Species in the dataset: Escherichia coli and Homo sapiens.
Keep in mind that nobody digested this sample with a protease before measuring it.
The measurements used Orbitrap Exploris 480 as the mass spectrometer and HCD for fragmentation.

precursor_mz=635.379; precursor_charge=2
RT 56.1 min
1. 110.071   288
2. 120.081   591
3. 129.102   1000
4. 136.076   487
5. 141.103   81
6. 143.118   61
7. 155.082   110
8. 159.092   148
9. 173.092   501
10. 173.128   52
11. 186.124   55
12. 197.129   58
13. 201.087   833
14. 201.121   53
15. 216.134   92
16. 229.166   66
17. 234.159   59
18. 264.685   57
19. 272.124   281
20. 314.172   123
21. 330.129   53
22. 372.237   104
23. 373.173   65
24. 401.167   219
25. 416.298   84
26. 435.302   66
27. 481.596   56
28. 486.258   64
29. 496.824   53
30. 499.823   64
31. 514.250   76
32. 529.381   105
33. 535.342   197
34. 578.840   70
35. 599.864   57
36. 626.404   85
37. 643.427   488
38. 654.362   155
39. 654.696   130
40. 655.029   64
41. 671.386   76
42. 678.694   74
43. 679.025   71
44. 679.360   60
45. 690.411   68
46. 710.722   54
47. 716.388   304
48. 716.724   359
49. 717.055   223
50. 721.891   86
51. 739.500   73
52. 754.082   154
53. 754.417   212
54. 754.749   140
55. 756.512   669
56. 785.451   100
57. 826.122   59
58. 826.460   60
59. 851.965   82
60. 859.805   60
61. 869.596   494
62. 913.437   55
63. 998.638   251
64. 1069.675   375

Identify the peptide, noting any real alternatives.
- AEAELLNLRKI	99%

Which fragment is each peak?
b2 = 201.087, y6 = 756.512, a2 = 173.092, y7 = 869.596, y5 = 643.427, y9 = 1069.675, b3 = 272.124, y8 = 998.638, b4 = 401.167, y9 2+ = 535.342, int(AEL) = 314.172, y4 = 529.381, y5-NH3 = 626.404, y3 = 416.298, b5 = 514.250, y7 2+ = 435.302, a4 = 373.173, y8 2+ = 499.823, a5 = 486.258, y10 2+ = 599.864, int(EAE) = 330.129

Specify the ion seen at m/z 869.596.
You are looking at y7 at m/z 869.596, which corresponds to the last 7 residues (LLNLRKI), charge 1+.

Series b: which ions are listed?
b2, b3, b4 and b5.